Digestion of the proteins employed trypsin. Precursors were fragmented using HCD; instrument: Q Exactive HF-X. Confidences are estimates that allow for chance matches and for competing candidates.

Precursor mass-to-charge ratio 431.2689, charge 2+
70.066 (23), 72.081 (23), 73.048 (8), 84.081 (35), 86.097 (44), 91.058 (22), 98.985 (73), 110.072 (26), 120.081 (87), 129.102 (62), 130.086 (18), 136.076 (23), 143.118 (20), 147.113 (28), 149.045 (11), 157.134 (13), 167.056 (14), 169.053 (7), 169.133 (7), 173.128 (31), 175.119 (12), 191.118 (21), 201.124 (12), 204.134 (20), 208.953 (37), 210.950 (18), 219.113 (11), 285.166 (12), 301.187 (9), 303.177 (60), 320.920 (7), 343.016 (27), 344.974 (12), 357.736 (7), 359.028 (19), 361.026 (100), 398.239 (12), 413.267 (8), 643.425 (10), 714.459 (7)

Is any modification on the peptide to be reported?
No modification to report.

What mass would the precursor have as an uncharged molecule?
Applying (m/z − 1.00728) × 2 yields 860.523 Da.

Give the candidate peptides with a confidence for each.
1. FALRGLGK: very high, 99%

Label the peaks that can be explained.
| m/z | ion |
|---|---|
| 147.113 | y1 |
| 204.134 | y2 |
| 643.425 | y6 |
| 714.459 | y7 |
| 357.736 | y7++ |
| 219.113 | b2 |
| 129.102 | y1-H2O |
| 130.086 | y1-NH3 |
| 191.118 | a2 |
| 84.081 | immonium K-NH3 |
| 86.097 | immonium L/I |
| 120.081 | immonium F |

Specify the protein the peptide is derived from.
Valine--tRNA ligase (Vars1, Q9Z1Q9), residues 958 to 965.

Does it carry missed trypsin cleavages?
Total missed: 1 (after R4).

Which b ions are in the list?
b2.

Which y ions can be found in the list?
y1, y2, y6 and y7.